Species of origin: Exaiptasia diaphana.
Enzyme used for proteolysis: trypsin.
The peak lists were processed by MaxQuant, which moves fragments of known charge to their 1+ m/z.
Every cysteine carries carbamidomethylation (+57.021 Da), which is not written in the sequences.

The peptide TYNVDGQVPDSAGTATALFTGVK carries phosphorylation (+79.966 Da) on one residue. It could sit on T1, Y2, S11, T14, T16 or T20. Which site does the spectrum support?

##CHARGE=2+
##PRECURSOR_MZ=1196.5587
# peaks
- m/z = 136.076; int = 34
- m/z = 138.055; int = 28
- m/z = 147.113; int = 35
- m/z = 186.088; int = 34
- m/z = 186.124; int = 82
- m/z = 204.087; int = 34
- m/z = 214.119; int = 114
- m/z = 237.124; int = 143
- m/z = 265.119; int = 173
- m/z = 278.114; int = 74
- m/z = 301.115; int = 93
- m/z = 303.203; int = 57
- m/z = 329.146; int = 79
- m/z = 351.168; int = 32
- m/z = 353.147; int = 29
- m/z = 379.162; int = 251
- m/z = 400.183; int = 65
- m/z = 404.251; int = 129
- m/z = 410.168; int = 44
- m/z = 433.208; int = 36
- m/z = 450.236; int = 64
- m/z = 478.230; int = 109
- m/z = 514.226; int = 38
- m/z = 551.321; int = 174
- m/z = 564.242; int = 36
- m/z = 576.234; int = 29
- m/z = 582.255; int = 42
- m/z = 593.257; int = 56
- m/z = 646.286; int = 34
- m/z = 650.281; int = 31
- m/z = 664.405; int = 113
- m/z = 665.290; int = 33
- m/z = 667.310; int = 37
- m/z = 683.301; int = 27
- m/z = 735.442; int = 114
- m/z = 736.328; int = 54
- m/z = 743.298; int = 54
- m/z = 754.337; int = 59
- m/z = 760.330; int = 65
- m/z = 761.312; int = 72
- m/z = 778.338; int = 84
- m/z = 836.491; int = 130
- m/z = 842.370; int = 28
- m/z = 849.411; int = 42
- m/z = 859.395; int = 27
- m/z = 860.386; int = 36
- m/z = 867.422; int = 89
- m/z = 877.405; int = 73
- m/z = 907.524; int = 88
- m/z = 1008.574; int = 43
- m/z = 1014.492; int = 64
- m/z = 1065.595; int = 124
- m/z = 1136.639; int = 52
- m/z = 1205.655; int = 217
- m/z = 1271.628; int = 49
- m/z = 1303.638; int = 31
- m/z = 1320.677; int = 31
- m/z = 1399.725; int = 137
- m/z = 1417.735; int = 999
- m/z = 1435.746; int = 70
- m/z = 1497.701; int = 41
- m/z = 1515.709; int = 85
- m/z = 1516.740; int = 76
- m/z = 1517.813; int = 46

The modified site is S11, giving TYNVDGQVPDS(ph)AGTATALFTGVK. The ion evidence from y10 at 1008.574, y11 at 1065.595 and y12 at 1136.639 matches a modified S11 and not a modification on T14. It is S11, and not T16, that fits y8 at 836.491, y9 at 907.524 and y11 at 1065.595. Putting the modification on S11 matches b2 at 265.119, b3 at 379.162 and b4 at 478.230; putting it on Y2 does not.

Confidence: very strong
Identified fragments: 147.113 (y1) | 303.203 (y3) | 404.251 (y4) | 551.321 (y5) | 664.405 (y6) | 735.442 (y7) | 836.491 (y8) | 907.524 (y9) | 1008.574 (y10) | 1065.595 (y11) | 1136.639 (y12) | 1303.638 (y13) | 1515.709 (y15) | 265.119 (b2) | 379.162 (b3) | 478.230 (b4) | 593.257 (b5) | 650.281 (b6) | 778.338 (b7) | 877.405 (b8) | 1205.655 (y13-H3PO4) | 1320.677 (y14-H3PO4) | 1417.735 (y15-H3PO4) | 1497.701 (y15-H2O) | 576.234 (b5-NH3) | 760.330 (b7-H2O) | 761.312 (b7-NH3) | 859.395 (b8-H2O) | 860.386 (b8-NH3) | 237.124 (a2) | 351.168 (a3) | 450.236 (a4) | 849.411 (a8) | 186.088 (int. GQ) | 186.124 (int. NV-CO) | 214.119 (int. NV) | 278.114 (int. YN) | 301.115 (int. DGQ) | 329.146 (int. NVD) | 400.183 (int. VDGQ) | 136.076 (Y immonium)